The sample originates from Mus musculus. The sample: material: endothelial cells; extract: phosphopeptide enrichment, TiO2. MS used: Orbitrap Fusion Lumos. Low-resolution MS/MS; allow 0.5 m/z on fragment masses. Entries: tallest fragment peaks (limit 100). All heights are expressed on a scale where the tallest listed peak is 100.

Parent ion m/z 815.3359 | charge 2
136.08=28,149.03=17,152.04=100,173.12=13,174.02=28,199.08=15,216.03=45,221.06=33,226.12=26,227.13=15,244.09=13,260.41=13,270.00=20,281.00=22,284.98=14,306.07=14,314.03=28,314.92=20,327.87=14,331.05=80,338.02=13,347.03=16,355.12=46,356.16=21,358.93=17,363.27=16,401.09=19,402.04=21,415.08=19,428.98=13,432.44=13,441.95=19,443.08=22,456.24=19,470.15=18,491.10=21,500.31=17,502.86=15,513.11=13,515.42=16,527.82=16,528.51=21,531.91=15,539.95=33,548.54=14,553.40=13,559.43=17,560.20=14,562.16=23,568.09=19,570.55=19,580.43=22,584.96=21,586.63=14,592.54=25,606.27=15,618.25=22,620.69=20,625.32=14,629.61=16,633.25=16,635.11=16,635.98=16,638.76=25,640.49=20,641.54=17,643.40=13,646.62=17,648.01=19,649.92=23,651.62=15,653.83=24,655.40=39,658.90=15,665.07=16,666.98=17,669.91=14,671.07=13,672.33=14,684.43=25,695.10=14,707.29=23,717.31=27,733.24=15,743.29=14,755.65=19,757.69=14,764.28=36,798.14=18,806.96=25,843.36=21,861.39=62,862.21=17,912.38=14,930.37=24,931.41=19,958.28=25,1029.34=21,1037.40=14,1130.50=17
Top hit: SQDATVS[Phospho]PGSEQSEK
Confidence: 0.95
Mods: phosphorylation on S7 | Theoretical neutral mass: 1628.6567 Da | Matched intensity: 22% | Protein: Zinc finger C3HC-type protein 1 (Zc3hc1, Q80YV2) | Position in protein: 328-342 | Order not fixed by the main ion series: S1-Q2, T5-S7, S10-E11, S13-K15
Assigned peaks:
- b2-17, 199.08
- b2, 216.03
- b3-17, 314.03
- b3, 331.05
- y3, 363.27
- b4, 402.04
- y4, 491.10
- y6, 707.29
- y7, 764.28
- y8-18, 843.36
- y8, 861.39
- y8 isotope, 862.21
- b10-98, 912.38
- y9-98, 930.37
- y10-98, 1029.34
- y11-98, 1130.50